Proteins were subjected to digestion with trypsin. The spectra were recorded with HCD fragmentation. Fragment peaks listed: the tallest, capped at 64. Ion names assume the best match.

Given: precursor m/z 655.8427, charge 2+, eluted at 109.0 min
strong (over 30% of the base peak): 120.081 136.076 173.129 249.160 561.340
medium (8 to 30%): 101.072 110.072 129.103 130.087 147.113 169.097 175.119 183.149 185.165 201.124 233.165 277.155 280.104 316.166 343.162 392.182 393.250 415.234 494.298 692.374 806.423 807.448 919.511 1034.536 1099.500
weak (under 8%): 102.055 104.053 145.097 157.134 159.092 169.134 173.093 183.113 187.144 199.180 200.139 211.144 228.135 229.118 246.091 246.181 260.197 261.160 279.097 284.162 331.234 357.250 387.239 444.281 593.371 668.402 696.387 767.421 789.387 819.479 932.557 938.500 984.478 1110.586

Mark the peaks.
147.113 (y1 +K); 246.181 (y2 +V); 393.250 (y3 +F); 561.340 (y5 +PA); 806.423 (y7 +NM); 919.511 (y8 +L); 1034.536 (y9 +D); 277.155 (b2 +LY); 392.182 (b3 +D); 129.103 (y1-H2O); 130.087 (y1-NH3); 249.160 (a2); 169.097 (internal PA); 200.139 (internal LN-CO); 228.135 (internal LN); 229.118 (internal DL); 246.091 (internal NM); 279.097 (internal YD); 316.166 (internal PAF); 343.162 (internal DLN); 415.234 (internal PAFV); 104.053 (immonium M); 120.081 (immonium F); 136.076 (immonium Y)

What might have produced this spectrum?
LYDLNMPAFVK, 99%
Likely also present: TVTAMDVVYALK/2 at m/z 655.86, with 201.124 (b2); 260.197 (y2); 331.234 (y3); 494.298 (y4); 593.371 (y5); 938.500 (y8); 1110.586 (y10)